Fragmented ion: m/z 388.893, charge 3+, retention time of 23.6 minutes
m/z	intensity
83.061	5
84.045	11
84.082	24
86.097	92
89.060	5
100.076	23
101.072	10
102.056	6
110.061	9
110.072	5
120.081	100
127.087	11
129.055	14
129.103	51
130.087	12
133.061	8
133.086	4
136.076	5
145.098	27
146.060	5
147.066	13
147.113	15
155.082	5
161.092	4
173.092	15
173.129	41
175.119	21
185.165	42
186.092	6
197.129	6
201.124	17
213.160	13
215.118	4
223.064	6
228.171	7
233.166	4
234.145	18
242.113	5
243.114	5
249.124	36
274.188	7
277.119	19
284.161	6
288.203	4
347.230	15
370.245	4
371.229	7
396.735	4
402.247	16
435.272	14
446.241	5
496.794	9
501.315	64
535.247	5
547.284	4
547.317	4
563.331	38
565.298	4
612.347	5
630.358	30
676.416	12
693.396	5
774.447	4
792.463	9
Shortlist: {"ATSIVKW[+31.9898]ISK": "90%"}
PTMs: dioxidation on W7; Monoisotopic mass: 1163.6550 Da; Backbone bonds with an ion: 8 of 9; Protein: Alpha-2-macroglobulin (A2M, Q7SIH1); Residues: 1268-1277; Species: Bos taurus; Neutral mass: 1163.657 Da; Order taken from the database: S3-I4
Interpreted peaks: K-NH3 immonium at 84.082, L/I immonium at 86.097, y1-H2O+ at 129.103, y1-NH3+ at 130.087, a2+ at 145.098, y1+ at 147.113, b2-H2O+ at 155.082, b2+ at 173.092, y2+ at 234.145, b3-H2O+ at 242.113, y3+ at 347.230, y6++ at 396.735, VKW[+31.9898] internal at 446.241, y8++ at 496.794, y4-H2O+ at 547.284, y9++ at 547.317, y4+ at 565.298, y5+ at 693.396, y6-H2O+ at 774.447, y6+ at 792.463

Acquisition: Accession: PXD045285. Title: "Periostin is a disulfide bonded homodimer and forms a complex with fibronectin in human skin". Derived from Homo sapiens. Sample conditions: material: pulmonary fibroblasts; fraction: gel band 2; extract: silver-stained gel band, in-gel tryptic digest. Protein digestion was performed with trypsin. Measured on Orbitrap Eclipse (HCD).